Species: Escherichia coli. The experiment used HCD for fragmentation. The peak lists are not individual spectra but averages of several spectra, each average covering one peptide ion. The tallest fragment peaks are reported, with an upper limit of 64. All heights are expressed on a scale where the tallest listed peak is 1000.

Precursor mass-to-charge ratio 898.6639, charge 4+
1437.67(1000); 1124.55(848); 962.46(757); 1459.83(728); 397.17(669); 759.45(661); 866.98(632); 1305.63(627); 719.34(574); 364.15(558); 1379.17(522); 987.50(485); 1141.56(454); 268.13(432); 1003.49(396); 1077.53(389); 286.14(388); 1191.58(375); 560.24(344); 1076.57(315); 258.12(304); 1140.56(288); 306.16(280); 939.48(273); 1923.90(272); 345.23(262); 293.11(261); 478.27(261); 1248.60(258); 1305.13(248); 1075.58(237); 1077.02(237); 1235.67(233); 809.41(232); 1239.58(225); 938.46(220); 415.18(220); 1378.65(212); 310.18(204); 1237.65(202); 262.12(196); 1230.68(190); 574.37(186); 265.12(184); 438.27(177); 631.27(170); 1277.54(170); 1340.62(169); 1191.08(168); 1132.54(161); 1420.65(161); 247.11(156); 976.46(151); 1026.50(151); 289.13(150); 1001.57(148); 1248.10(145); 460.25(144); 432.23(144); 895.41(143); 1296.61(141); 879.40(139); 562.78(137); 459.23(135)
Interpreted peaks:
* 258.12 = int(AW)
* 265.12 = int(EY-CO)
* 268.13 = b3-H2O
* 286.14 = b3
* 293.11 = int(EY)
* 310.18 = y2
* 364.15 = int(EYA)
* 397.17 = b4-H2O
* 415.18 = b4
* 438.27 = y3
* 560.24 = b5-H2O
* 562.78 = y8²⁺
* 631.27 = b6-H2O
* 719.34 = y11²⁺
* 809.41 = y6
* 938.46 = y7
* 962.46 = y16²⁺
* 1026.50 = y17²⁺
* 1077.02 = y18²⁺
* 1077.53 = y18²⁺ 13C
* 1124.55 = y8
* 1132.54 = y19-H2O²⁺
* 1141.56 = y19²⁺
* 1191.08 = y20²⁺
* 1191.58 = y20²⁺ 13C
* 1239.58 = y9
* 1248.10 = y21²⁺
* 1248.60 = y21²⁺ 13C
* 1296.61 = y22-H2O²⁺
* 1305.63 = y22²⁺
* 1340.62 = y10
* 1379.17 = y23²⁺
* 1420.65 = y11-NH3
* 1437.67 = y11
* 1923.90 = y16
Candidate: EGVEYAWFN[+0.9840]NVETKPGQGFPTDWENQEKYK, toss-up, 55% or EGVEYAWFNN[+0.9840]VETKPGQGFPTDWENQEKYK, toss-up, 45%
Protein: Respiratory nitrate reductase 1 beta chain (narH, P11349)
Position in protein: 34-63